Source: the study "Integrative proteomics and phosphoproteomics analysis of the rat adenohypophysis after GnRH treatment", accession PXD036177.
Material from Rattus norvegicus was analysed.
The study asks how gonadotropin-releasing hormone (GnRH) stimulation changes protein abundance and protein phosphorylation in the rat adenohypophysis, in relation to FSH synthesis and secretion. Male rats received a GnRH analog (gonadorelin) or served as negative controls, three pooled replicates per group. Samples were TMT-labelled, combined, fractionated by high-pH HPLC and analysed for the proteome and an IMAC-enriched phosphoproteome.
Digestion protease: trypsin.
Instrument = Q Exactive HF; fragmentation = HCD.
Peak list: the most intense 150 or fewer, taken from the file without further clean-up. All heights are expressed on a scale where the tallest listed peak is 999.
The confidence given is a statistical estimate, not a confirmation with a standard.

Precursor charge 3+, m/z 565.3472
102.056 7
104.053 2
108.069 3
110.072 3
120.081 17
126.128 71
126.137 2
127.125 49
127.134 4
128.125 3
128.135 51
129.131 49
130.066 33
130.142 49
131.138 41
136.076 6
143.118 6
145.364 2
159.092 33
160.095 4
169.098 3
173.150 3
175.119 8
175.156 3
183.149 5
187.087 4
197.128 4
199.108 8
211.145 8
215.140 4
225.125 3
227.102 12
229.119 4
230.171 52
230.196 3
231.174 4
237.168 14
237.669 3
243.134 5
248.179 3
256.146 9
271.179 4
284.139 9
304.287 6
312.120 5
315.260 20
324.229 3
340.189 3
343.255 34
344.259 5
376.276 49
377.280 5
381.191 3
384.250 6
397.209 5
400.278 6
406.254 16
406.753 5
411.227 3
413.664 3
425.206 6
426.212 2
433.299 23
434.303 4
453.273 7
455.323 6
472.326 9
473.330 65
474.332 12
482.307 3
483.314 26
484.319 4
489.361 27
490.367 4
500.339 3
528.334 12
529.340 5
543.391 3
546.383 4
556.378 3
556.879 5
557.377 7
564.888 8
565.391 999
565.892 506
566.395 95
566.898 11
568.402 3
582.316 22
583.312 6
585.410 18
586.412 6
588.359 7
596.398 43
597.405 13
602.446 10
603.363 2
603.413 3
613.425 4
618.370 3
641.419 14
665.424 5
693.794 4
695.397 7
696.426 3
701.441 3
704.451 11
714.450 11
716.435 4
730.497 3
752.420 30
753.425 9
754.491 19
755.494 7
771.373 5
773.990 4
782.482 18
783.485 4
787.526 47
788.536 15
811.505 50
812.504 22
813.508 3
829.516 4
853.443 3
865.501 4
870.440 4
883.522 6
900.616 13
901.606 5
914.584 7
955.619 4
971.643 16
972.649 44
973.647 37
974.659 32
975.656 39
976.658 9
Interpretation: (tmt)-PGVIWTPELALLR [very high, 99%]
Theoretical neutral mass: 1693.0130 Da
Explained intensity: 21%
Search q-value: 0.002
Order not shown by the fragments: P1-G2, A10-L12
Assignments: imm. E 102.056, tag reporter 126.128, tag reporter 127.125, tag reporter 127.134, tag reporter 128.125, tag reporter 128.135, tag reporter 129.131, tag reporter 130.142, tag reporter 131.138, imm. W 159.092, imm. W M+1 160.095, y1 175.119, intact tag 230.171, intact tag M+1 231.174, y2-NH3 271.179, PEL internal 340.189, b2 384.250, y7 2+ 406.254, y7 2+ M+1 406.753, PELA internal 411.227, a3 455.323, y4 472.326, b3 483.314, b3 M+1 484.319, a4 568.402, y5 585.410, y5 M+1 586.412, b4 596.398, b4 M+1 597.405, y6 714.450, b5 782.482, b5 M+1 783.485, y7 811.505, y7 M+1 812.504, y7 M+2 813.508, b6 883.522